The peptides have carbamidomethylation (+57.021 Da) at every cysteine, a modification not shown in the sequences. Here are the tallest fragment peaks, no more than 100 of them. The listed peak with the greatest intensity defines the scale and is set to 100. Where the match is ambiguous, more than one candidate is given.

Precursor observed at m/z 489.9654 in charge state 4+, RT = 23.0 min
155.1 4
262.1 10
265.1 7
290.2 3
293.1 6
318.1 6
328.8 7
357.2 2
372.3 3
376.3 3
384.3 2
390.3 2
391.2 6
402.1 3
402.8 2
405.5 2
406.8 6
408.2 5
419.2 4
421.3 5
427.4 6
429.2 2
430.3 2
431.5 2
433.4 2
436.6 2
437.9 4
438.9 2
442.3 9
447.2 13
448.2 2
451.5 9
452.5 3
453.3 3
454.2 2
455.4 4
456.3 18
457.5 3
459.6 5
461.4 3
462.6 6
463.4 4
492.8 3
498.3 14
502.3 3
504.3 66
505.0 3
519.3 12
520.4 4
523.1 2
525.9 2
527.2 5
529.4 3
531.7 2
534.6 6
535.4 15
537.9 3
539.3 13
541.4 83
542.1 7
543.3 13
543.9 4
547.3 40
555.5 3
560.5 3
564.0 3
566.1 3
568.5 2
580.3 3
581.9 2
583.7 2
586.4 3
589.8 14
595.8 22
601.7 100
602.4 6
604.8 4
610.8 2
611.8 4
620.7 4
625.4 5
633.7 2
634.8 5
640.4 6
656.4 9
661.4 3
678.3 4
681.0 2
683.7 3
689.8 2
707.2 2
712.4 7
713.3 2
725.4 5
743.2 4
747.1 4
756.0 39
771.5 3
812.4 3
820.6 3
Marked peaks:
| m/z | ion |
|---|---|
| 262.1 | y2 +SR |
| 391.2 | y3 +E |
| 519.3 | y4 +Q |
| 656.4 | y5 +H |
| 442.3 | y8++ +GLG |
| 543.3 | y10++ +SS[Formyl] |
| 456.3 | y13+++ +SGH |
| 756.0 | y15++ +SG |
| 504.3 | y15+++ |
| 547.3 | y16+++ +E |
| 601.7 | y17+++ +Y |
| 155.1 | b2 +GP |
| 318.1 | b3 +Y |
| 447.2 | b4 +E |
| 678.3 | b7 +SGS |
| 448.2 | b4 13C |
| 520.4 | y4 13C |
Call: GPYESGSGHSS[Formyl]GLGHQESR, 45%; GPYESGSGHS[Formyl]SGLGHQESR, 45%
Too few site-determining ions to place the modification firmly.
Source protein: Hornerin (HRNR, Q86YZ3); Protein positions: 572-590; Observed mass: 1955.832 Da

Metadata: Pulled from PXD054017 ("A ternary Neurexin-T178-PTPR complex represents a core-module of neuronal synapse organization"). The study covers Mus musculus and Rattus norvegicus. Cleavage enzyme: trypsin. MS2 resolution: low (0.5 m/z tolerance).